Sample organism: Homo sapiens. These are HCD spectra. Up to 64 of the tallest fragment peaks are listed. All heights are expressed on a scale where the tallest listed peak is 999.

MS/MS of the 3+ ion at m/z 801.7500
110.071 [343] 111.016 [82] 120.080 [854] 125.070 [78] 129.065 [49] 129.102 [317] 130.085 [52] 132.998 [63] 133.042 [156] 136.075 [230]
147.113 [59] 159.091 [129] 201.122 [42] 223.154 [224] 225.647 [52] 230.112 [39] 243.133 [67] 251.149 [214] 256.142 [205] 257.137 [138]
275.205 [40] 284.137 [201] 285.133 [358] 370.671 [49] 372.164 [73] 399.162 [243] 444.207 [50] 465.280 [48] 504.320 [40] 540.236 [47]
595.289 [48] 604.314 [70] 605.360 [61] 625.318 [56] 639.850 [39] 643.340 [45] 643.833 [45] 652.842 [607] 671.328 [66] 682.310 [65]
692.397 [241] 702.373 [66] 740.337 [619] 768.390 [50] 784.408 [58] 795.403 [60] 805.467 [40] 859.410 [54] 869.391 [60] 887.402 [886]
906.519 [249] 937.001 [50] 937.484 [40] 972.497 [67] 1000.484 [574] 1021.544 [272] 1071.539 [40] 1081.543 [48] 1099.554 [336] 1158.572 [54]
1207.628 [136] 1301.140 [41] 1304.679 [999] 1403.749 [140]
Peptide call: HITLC[Carbamidomethyl]DFIVPWDTLSTTQKK
How sure: firm, 99%
Not ruled out: none close
Modified residues: carbamidomethylation on C5
Elemental formula: C109H171N27O32S
Monoisotopic mass: 2402.2304 Da
Precursor mass error: -0.9 ppm
Backbone bonds with an ion: 16 of 19
Protein match: Metalloproteinase inhibitor 2 (TIMP2, P16035)
Location: 123-142
Species: Homo sapiens
Assigned peaks:
147.113,y1
275.205,y2
504.320,y4
605.360,y5
692.397,y6
805.467,y7
906.519,y8
1021.544,y9
1207.628,y10
604.314,y10^2
1304.679,y11
652.842,y11^2
1403.749,y12
702.373,y12^2
251.149,b2
465.280,b4
625.318,b5
740.337,b6
370.671,b6^2
887.402,b7
444.207,b7^2
1000.484,b8
1099.554,b9
129.102,y1-H2O
130.085,y1-NH3
643.833,y11-H2O^2
869.391,b7-H2O
1081.543,b9-H2O
223.154,a2
859.410,a7
972.497,a8
201.122,internal LS
230.112,internal TQ
256.142,internal PW-CO
284.137,internal PW
399.162,internal PWD
110.071,imm H
120.080,imm F
133.042,imm C(cam)
159.091,imm W